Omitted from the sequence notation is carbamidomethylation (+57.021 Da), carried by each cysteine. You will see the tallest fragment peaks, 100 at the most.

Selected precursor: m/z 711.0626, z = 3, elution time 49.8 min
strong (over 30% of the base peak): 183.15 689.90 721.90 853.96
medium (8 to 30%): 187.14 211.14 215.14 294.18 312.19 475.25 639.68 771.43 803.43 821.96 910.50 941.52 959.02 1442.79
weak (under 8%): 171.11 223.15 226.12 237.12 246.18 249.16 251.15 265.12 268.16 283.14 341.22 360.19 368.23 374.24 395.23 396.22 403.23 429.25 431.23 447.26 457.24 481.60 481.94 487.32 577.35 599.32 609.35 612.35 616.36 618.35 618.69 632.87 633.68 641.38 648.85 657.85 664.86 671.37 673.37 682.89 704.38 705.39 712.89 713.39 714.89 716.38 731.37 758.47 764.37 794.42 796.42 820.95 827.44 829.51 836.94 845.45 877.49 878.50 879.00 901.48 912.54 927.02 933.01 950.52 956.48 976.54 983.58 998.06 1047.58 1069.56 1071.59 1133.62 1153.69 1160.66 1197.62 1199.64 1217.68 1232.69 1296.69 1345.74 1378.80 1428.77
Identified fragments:
246.18	y2+ +VK
374.24	y4+ +GA
487.32	y5+ +I
616.36	y6+ +E
758.47	y7+ +K(me)
829.51	y8+ +A
976.54	y9+ +M(ox)
1047.58	y10+ +A
1160.66	y11+ +L
1217.68	y12+ +G
609.35	y12++
1345.74	y13+ +Q
673.37	y13++
1442.79	y14+ +P
721.90	y14++
803.43	y15++ +Y
853.96	y16++ +T
910.50	y17++ +I
959.02	y18++ +P
639.68	y18+++
215.14	b2+ +LT
312.19	b3+ +P
912.54	y9-CH4SO+
983.58	y10-CH4SO+
1153.69	y12-CH4SO+
577.35	y12-CH4SO++
641.38	y13-CH4SO++
664.86	y13-NH3++
1378.80	y14-CH4SO+
689.90	y14-CH4SO++
712.89	y14-H2O++
713.39	y14-NH3++
771.43	y15-CH4SO++
794.42	y15-H2O++
821.96	y16-CH4SO++
845.45	y16-NH3++
878.50	y17-CH4SO++
927.02	y18-CH4SO++
950.52	y18-NH3++
294.18	b3-H2O+
671.37	b6-H2O+
187.14	a2+
705.39	precursor-NH3+++
171.11	internal GL
183.15	internal PI-CO
211.14	internal PI
226.12	internal PQ
237.12	internal TY-CO
265.12	internal TY
283.14	internal PQG
341.22	internal IGAV
396.22	internal PQGL
475.25	internal PITY
879.00	y17-CH4SO++ 13C
Best hit: LTPITYPQGLAM(ox)AK(me)EIGAVK
Probability correct: 85%
Lower-ranked matches: -
PTMs: oxidation on M12 and methylation on K14
Chemical formula: C97H163N23O28S
Calculated mass: 2130.1759 Da
Cleavages seen: 16 of 19
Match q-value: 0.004
From protein: Ras-related C3 botulinum toxin substrate 1 (Rac1, P63001)
Residues: 134-153
Protein's organism: Mus musculus
Precursor neutral mass: 2130.166 Da
Order not shown by the fragments: L1-T2, G17-A18, V19-K20

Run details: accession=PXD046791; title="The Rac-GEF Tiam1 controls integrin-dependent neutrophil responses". Biological source: Mus musculus. GST-Rac1-G15A pull-down on glutathione beads from fMLP-treated neutrophils; short SDS-PAGE, in-gel trypsin digestion, high-pH reversed-phase fractionation into four fractions (Oasis HLB tips); nanoLC-MS/MS on Orbitrap with FAIMS-Pro. Sample details: material: neutrophils; treatment: fMLP; bait GST-Rac1-G15A; extract: GST-Rac1-G15A pull-down, high-pH reversed-phase fractions. Proteolysis was carried out with trypsin. Fragmentation by HCD; spectra measured on Orbitrap Fusion Lumos.